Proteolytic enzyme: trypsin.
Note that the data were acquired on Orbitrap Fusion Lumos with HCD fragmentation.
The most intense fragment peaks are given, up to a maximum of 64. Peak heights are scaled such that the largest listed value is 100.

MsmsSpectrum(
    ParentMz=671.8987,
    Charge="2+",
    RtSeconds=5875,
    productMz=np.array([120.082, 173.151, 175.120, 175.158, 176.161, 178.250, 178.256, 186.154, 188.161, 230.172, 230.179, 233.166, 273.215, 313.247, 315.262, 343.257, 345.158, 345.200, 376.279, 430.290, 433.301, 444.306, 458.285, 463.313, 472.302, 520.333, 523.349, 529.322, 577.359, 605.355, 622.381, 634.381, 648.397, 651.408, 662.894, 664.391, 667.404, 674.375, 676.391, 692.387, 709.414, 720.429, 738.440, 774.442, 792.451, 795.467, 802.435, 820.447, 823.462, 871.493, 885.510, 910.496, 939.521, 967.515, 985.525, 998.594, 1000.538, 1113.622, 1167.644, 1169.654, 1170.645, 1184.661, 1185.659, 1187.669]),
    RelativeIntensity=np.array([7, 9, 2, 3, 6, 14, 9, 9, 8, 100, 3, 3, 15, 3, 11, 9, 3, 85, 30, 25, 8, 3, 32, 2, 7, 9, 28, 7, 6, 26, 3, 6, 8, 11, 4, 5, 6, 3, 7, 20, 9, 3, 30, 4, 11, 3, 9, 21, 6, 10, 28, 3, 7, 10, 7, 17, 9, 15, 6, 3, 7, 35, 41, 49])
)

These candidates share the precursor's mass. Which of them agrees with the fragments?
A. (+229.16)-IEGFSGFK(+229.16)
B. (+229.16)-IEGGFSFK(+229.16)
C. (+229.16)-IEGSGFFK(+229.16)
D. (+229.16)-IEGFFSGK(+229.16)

The peptide is (+229.16)-IEGFFSGK(+229.16) (D).

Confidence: 0.95
Matched peaks: 230.172 tag ion; 376.279 y1; 315.262 a1; 967.515 b7; 871.493 y6; 343.257 b1; 520.333 y3; 1000.538 y7; 648.397 a4; 433.301 y2; 676.391 b4; 472.302 b2; 939.521 a7; 120.082 imm(F); 529.322 b3; 667.404 y4; 823.462 b5; 662.894 prec-H2O(2+); 910.496 b6; 795.467 a5; 444.306 a2
Probable second peptide in the scan: (+229.16)-DIFSQFK(+229.16), charge 2, m/z 671.89; its peaks: 458.285 b2; 523.349 y2; 605.355 b3; 651.408 y3; 692.387 b4; 738.440 y4; 820.447 b5; 885.510 y5; 998.594 y6